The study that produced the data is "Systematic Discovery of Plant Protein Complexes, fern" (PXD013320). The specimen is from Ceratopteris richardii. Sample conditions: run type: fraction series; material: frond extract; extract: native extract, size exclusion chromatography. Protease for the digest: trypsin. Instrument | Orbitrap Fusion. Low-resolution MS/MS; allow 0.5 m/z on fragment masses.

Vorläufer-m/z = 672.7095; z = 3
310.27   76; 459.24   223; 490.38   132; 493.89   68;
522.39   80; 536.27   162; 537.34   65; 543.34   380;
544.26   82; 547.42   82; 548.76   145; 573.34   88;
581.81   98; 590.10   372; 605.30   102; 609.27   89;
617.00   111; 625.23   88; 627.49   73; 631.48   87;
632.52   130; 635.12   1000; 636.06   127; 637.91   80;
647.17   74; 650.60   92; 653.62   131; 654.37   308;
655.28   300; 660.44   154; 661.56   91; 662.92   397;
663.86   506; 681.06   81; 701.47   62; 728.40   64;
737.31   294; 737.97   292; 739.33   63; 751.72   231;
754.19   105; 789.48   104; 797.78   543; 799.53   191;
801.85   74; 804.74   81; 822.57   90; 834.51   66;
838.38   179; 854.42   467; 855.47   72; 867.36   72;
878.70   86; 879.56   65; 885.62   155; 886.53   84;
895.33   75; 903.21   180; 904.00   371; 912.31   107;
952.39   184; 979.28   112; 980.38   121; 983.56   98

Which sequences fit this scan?
IPVISNVDAKPHSDPSVIK (almost certain, 99%)

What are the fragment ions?
310.27 → b3
490.38 → y9²⁺
543.34 → y5
544.26 → y5+i
590.10 → y11²⁺
627.49 → b12-H2O²⁺
635.12 → y18³⁺
737.31 → b14²⁺
754.19 → y14²⁺
797.78 → y15²⁺
838.38 → b8
854.42 → y16²⁺
952.39 → y18²⁺

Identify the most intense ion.
You are looking at y18³⁺ at m/z 635.12, which corresponds to the last 18 residues (PVISNVDAKPHSDPSVIK), charge 3+.

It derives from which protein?
Malonyl-CoA:ACP transacylase (MAT) domain-containing protein (KP509_09G033400, A0A8T2U0B1), residues 405 to 423.

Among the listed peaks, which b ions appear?
b3, b8 and b14.